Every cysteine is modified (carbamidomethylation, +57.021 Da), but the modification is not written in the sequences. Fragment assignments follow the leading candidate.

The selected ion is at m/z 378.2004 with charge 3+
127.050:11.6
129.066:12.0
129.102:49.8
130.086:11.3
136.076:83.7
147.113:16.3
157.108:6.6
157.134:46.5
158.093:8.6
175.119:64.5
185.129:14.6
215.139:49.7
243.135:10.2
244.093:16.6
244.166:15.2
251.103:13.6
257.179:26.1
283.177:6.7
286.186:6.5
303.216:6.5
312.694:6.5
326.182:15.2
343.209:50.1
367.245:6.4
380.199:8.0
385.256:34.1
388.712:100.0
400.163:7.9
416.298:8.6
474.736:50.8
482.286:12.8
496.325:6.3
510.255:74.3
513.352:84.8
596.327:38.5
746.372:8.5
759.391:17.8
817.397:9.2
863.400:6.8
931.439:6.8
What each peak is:
m/z 175.119: y1
m/z 343.209: y3
m/z 388.712: y6^2
m/z 474.736: y8^2
m/z 510.255: y9^2
m/z 185.129: b2
m/z 157.108: y1-H2O
m/z 158.093: y1-NH3
m/z 326.182: y3-NH3
m/z 482.286: y4-NH3
m/z 596.327: y5-NH3
m/z 759.391: y6-NH3
m/z 380.199: y6-NH3^2
m/z 931.439: y8-NH3
m/z 157.134: a2
m/z 129.066: int(AG)
m/z 244.093: int(AGD)
m/z 136.076: imm. Y
Best match: LAGDYNRPAR - 99%
Mods: none; Explained intensity: 61%; Backbone bonds with an ion: 5 of 9; Organism: Treponema denticola; Precursor neutral mass: 1131.579 Da; Order not shown by the fragments: G3-D4, Y5-R7, P8-A9

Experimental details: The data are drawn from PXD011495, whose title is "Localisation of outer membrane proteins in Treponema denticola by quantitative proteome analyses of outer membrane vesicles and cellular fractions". The specimen is from Treponema denticola ATCC 35405. Sample details: strain: ATCC 35405. Digestion: trypsin. Instrument used: Q Exactive.